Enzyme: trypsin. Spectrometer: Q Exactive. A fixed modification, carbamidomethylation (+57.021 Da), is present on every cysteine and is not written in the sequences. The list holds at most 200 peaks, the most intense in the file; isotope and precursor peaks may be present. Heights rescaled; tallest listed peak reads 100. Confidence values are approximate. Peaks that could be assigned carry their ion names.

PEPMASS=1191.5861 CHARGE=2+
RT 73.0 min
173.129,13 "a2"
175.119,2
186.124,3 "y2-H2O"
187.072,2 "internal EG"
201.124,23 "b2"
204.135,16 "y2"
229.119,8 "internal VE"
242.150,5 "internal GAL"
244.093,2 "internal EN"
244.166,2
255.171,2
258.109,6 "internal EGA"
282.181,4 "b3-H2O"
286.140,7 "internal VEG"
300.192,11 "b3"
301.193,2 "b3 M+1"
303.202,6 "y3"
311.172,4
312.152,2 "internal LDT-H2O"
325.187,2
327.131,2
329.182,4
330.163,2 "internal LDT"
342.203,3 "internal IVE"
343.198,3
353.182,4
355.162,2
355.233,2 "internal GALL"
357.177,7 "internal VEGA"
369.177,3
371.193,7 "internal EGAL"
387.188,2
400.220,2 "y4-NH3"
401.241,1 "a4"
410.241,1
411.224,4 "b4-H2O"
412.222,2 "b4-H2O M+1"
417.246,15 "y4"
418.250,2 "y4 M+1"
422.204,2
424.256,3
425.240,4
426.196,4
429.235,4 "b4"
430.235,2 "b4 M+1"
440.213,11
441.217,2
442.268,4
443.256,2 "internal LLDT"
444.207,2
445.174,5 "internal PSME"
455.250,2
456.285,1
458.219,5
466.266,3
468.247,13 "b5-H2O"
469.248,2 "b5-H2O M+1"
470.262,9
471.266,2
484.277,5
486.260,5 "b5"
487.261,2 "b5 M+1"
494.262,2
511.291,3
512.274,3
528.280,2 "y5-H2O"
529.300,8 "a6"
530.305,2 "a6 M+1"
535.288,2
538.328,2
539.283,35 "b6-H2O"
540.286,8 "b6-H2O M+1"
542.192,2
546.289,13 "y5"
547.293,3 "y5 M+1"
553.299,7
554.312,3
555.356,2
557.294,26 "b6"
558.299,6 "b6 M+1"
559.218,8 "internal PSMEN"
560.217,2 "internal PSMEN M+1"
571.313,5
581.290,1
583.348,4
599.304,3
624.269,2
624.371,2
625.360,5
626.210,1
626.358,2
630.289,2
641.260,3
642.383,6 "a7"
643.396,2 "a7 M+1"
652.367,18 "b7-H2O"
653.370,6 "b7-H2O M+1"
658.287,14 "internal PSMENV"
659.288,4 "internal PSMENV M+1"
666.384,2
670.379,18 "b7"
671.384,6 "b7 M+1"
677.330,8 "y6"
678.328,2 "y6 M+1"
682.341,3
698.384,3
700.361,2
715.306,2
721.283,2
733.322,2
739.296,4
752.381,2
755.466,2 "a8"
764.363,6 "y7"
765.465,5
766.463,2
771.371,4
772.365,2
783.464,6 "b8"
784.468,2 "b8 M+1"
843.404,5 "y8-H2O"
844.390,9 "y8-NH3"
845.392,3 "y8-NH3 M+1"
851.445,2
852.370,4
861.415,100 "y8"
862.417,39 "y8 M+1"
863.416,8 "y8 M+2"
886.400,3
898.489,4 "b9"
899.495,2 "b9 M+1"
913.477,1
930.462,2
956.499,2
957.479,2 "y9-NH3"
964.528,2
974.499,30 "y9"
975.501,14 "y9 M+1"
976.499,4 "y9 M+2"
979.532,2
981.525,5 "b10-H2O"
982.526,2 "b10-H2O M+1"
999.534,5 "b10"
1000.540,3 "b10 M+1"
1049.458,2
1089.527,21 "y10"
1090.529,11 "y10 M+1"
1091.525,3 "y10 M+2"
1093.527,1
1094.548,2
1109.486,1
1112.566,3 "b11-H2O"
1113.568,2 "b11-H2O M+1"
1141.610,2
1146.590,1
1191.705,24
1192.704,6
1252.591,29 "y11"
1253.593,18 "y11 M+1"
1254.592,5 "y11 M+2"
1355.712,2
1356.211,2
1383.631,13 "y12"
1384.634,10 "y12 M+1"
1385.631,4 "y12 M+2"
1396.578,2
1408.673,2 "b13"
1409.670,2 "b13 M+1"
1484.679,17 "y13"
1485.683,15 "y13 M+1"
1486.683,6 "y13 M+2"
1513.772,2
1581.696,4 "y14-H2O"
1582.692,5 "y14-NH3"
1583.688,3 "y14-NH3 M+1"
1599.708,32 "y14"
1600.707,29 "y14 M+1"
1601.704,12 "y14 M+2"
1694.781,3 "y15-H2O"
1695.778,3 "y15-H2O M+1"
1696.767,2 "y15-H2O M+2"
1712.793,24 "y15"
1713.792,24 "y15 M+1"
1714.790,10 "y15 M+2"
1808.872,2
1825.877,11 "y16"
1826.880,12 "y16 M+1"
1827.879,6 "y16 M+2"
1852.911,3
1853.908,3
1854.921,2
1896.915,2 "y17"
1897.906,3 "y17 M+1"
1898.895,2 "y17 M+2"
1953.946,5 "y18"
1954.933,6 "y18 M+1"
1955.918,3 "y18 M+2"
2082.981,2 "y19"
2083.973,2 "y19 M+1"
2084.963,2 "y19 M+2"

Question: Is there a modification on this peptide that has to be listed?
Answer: No, nothing to report.

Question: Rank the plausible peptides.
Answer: SIVEGALLDTMYDLPSMENVGK, 99%

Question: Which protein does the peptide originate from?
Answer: ATP-dependent Clp protease ATP-binding subunit ClpX (clpX, Q7N0L4), residues 374 to 395.

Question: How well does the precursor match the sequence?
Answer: Calculation gives m/z 1191.5820, hence an error of +3.4 ppm.

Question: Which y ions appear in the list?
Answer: y2, y3, y4, y5, y6, y7, y8, y9, y10, y11, y12, y13, y14, y15, y16, y17, y18 and y19.